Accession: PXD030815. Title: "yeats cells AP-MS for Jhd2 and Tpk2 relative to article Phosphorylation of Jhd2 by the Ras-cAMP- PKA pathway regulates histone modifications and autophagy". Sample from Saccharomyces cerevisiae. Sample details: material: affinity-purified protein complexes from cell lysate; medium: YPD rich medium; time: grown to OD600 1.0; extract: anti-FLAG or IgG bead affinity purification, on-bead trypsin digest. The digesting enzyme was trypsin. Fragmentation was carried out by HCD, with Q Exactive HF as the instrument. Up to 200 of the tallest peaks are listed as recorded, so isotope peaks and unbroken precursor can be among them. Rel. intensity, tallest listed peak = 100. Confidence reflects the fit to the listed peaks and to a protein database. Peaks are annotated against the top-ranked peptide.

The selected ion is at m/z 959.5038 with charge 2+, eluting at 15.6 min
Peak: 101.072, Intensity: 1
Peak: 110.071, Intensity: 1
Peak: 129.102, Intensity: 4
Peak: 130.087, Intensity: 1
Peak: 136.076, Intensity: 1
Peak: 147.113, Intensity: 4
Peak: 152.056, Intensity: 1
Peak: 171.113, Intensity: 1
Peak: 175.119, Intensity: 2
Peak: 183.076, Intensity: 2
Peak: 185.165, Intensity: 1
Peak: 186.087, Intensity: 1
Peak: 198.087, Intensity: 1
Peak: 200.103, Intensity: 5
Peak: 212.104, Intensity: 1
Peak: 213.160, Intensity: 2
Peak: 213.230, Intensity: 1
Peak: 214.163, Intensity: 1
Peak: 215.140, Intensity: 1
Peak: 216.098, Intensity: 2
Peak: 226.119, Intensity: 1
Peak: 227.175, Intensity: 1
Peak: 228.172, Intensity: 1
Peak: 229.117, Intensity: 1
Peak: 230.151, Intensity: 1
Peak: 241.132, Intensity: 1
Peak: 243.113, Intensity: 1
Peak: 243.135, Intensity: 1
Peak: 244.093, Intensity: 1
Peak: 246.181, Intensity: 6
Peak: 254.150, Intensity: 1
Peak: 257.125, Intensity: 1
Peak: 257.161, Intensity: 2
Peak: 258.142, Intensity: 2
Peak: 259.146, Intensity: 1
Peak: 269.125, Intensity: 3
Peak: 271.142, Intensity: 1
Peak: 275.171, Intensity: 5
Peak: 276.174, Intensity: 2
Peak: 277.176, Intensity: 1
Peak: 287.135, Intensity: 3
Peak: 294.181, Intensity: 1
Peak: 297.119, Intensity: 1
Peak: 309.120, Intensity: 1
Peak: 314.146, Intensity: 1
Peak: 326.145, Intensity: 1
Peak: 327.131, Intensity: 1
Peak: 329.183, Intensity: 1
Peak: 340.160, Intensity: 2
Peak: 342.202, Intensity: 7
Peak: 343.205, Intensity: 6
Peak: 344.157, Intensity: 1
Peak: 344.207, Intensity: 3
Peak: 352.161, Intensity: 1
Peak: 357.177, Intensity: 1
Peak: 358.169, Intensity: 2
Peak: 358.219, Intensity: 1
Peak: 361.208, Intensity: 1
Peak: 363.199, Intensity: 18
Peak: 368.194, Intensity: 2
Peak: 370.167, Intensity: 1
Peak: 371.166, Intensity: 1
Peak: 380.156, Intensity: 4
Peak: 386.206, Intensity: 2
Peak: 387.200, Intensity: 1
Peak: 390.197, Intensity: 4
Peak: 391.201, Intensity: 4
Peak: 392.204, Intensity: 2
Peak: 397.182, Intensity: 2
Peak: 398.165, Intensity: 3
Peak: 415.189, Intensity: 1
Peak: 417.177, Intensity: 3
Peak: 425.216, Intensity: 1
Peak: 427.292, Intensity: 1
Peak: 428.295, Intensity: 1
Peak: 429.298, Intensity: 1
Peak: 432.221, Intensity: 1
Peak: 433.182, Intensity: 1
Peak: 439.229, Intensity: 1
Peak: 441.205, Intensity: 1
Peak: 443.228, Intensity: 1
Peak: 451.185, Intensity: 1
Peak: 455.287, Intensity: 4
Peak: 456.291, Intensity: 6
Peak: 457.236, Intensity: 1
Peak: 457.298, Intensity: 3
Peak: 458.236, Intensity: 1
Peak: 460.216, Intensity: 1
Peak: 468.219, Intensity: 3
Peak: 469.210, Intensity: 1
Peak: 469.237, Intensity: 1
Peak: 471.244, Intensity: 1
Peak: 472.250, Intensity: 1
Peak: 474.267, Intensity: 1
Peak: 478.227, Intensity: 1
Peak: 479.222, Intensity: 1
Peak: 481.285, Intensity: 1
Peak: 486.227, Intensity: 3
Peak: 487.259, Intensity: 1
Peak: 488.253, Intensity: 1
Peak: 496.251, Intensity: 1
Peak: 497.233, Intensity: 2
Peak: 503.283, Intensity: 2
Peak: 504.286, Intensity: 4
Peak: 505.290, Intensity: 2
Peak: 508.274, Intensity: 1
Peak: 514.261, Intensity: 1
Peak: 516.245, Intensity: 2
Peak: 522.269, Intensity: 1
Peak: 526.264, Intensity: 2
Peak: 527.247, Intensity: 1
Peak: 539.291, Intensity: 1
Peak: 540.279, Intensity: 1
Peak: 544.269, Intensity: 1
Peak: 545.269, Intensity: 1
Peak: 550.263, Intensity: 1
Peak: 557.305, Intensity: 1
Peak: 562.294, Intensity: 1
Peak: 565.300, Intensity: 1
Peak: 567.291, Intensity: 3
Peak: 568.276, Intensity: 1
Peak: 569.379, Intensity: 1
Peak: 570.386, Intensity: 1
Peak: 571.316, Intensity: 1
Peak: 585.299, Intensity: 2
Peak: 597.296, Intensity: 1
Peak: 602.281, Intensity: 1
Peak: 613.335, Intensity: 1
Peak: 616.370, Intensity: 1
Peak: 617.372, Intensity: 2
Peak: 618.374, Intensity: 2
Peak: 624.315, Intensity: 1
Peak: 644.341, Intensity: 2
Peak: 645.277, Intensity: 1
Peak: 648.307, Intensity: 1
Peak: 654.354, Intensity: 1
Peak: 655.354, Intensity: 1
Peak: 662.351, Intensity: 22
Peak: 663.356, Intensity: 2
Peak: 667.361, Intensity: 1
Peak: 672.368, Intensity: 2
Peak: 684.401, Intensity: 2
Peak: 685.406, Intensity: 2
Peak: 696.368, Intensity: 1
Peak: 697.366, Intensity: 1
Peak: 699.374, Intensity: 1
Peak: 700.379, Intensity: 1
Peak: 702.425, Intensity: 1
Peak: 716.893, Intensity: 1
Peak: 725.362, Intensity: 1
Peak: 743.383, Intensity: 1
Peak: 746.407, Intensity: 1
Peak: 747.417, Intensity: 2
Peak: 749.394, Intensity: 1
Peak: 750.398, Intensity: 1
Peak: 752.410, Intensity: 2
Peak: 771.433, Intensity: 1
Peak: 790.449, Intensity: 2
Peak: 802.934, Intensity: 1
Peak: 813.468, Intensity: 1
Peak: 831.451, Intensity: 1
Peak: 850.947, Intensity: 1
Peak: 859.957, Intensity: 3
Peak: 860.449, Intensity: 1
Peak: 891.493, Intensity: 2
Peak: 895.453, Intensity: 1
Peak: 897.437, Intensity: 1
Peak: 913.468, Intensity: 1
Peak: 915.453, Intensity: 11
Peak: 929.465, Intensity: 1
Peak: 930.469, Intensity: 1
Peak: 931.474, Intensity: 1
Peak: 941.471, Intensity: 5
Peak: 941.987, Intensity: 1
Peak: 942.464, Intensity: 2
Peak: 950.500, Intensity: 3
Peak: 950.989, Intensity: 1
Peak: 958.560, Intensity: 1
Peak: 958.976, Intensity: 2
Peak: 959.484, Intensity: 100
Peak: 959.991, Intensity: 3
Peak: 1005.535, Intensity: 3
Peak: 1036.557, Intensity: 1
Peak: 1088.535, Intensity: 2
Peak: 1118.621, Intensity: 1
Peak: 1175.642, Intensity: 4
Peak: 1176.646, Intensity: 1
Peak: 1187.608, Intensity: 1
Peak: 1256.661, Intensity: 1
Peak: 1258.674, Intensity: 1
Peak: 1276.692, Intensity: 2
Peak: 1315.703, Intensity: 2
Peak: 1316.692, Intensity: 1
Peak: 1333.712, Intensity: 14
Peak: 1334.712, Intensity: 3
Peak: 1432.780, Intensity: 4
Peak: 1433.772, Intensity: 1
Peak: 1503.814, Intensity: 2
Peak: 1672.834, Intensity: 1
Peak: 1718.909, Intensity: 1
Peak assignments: {"147.113": "y(1) +K", "246.181": "y(2) +V", "361.208": "y(3) +D", "508.274": "y(4) +F", "565.300": "y(5) +G", "662.351": "y(6) +P", "790.449": "y(7) +K", "891.493": "y(8) +T", "1005.535": "y(9) +N", "1118.621": "y(10) +L", "1175.642": "y(11) +G", "1276.692": "y(12) +T", "1333.712": "y(13) +G", "667.361": "y(13) 2+", "1432.780": "y(14) +V", "716.893": "y(14) 2+", "1503.814": "y(15) +A", "752.410": "y(15) 2+", "802.934": "y(16) 2+ +T", "831.451": "y(17) 2+ +G", "1718.909": "y(18) +G", "859.957": "y(18) 2+", "200.103": "b(2) +AQ", "257.125": "b(3) +G", "314.146": "b(4) +G", "415.189": "b(5) +T", "486.227": "b(6) +A", "585.299": "b(7) +V", "913.468": "b(11)", "1256.661": "b(14) +NTK", "1672.834": "b(18)", "129.102": "y(1)-H2O", "130.087": "y(1)-NH3", "228.172": "y(2)-H2O", "644.341": "y(6)-H2O", "1258.674": "y(12)-H2O", "1315.703": "y(13)-H2O", "850.947": "y(18)-H2O 2+", "183.076": "b(2)-NH3", "297.119": "b(4)-NH3", "397.182": "b(5)-H2O", "398.165": "b(5)-NH3", "468.219": "b(6)-H2O", "567.291": "b(7)-H2O", "568.276": "b(7)-NH3", "624.315": "b(8)-H2O", "725.362": "b(9)-H2O", "387.200": "a(5)", "458.236": "a(6)", "557.305": "a(7)", "950.500": "p-H2O 2+", "950.989": "p-NH3 2+", "171.113": "internal AV", "186.087": "internal QG", "198.087": "internal NT-H2O", "216.098": "internal NT", "230.151": "internal TK", "287.135": "internal GGTA", "329.183": "internal LNT", "344.157": "internal QGGT", "386.206": "internal TGLN", "417.177": "internal PGFD", "516.245": "internal PGFDV", "101.072": "imm(Q)", "663.356": "y(6) isotope", "1176.646": "y(11) isotope", "1334.712": "y(13) isotope", "1433.772": "y(14) isotope"}
What it could be:
- AQGGTAVGTGLNTKPGFDVK - 99%
Chemical formula: C83H136N24O28
Theoretical neutral mass: 1916.9956 Da
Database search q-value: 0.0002
Measured neutral mass: 1916.993 Da
Specificity: one end was not made by the enzyme